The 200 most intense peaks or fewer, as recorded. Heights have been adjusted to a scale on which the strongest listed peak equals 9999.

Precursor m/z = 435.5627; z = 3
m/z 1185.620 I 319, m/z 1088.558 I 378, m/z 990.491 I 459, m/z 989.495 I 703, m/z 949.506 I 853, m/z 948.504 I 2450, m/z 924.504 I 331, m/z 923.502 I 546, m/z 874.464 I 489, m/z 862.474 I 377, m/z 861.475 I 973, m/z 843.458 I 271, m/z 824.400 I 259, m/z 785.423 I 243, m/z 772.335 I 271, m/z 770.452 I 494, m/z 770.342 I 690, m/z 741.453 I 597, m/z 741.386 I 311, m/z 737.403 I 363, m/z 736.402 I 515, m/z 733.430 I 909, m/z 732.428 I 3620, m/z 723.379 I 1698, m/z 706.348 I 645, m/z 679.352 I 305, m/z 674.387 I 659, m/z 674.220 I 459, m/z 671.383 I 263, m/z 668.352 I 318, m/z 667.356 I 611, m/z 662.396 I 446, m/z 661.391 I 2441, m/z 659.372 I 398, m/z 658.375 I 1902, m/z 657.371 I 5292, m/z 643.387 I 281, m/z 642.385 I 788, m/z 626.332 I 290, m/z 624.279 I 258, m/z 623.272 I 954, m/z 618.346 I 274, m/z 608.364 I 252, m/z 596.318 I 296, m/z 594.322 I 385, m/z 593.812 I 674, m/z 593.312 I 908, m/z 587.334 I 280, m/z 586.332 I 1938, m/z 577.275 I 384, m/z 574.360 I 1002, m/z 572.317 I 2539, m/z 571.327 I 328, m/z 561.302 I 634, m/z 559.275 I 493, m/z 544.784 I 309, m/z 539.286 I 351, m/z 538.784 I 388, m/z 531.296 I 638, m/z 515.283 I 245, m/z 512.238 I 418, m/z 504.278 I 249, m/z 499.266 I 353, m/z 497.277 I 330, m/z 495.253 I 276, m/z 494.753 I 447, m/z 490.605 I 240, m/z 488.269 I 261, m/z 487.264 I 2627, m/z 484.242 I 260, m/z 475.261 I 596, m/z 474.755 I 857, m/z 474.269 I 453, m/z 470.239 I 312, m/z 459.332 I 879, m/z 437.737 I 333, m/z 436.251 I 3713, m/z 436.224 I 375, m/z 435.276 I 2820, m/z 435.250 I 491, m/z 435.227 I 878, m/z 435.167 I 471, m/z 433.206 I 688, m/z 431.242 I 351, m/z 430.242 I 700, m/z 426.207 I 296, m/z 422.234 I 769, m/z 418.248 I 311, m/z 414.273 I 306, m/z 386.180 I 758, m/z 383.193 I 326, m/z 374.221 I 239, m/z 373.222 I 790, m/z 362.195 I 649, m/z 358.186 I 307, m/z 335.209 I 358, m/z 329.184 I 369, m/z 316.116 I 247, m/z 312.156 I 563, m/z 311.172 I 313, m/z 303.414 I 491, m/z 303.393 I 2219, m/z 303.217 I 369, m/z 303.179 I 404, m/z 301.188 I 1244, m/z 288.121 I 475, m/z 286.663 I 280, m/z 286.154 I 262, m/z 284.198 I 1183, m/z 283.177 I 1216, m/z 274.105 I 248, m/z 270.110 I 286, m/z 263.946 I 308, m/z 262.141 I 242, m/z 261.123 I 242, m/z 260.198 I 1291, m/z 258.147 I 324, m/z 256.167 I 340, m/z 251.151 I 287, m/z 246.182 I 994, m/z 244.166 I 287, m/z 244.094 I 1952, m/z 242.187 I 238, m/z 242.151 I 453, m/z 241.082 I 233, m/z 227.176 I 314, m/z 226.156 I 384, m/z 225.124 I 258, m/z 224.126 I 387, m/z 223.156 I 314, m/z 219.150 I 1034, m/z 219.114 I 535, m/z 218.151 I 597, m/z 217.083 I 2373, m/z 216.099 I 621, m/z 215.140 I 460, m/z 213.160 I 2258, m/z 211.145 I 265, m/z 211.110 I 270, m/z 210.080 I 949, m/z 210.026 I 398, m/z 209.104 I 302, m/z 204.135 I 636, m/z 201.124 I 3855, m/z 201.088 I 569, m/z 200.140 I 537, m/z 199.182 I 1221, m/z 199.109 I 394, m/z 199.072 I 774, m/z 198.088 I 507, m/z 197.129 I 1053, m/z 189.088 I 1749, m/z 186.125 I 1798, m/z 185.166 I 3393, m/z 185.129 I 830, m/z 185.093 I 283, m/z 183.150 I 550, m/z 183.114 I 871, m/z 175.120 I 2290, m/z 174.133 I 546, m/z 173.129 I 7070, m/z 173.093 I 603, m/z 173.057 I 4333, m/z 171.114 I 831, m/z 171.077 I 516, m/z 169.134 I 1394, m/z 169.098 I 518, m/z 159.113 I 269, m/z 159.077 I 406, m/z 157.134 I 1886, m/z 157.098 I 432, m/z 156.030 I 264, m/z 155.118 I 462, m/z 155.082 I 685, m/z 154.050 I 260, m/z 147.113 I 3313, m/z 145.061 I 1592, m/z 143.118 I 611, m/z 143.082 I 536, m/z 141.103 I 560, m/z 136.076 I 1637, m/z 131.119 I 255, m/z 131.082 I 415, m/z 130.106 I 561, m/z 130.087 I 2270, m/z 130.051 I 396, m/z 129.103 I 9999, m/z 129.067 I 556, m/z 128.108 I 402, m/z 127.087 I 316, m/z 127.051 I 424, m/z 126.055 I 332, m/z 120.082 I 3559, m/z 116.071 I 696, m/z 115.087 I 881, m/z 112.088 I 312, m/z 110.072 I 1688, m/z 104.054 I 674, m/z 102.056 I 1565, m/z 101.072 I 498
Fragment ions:
mz,ion
147.11,y1 +K
260.20,y2 +L
459.33,y4 +AK
574.36,y5 +D
661.39,y6 +S
732.43,y7 +A
861.48,y8 +E
948.50,y9 +S
474.76,y9 2+
531.30,y10 2+ +I
173.06,b2 +DG
244.09,b3 +A
129.10,y1-H2O
130.09,y1-NH3
242.19,y2-H2O
843.46,y8-H2O
422.23,y8-H2O 2+
145.06,a2
216.10,a3
242.15,internal GAI
270.11,internal SEA-H2O
274.11,internal ASD
288.12,internal SEA
329.18,internal GAIS
102.06,E immonium
130.11,y1-H2O 13C
475.26,y9 2+ 13C
662.40,y6 13C
733.43,y7 13C
862.47,y8 13C
949.51,y9 13C
Top candidate: DGAISEASDAKLK, near certain
PTMs: none; Molecular formula: C54H93N15O22; Calculated monoisotopic mass: 1303.6620 Da; Share of listed intensity explained: 26%; Bonds covered: 10 of 12; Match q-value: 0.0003; Protein match: ATP synthase subunit alpha, mitochondrial (blw, P35381); Location: 528-540; Taxon: Drosophila melanogaster
Probably co-isolated: SLAPGKPVDAEIKNGDK/4 at m/z 435.49, with b2 201.12, y2 262.14, y4 433.21, y5 561.30, y6 674.39, y8 874.46, y9 989.50, y10 1088.56, y11 1185.62

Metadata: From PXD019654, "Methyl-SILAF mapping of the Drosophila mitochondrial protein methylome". organism=Drosophila melanogaster. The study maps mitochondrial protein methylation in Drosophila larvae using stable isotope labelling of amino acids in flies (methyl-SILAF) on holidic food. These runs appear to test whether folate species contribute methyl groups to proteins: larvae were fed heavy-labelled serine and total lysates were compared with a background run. The digestion used trypsin. Peptides were fragmented with HCD.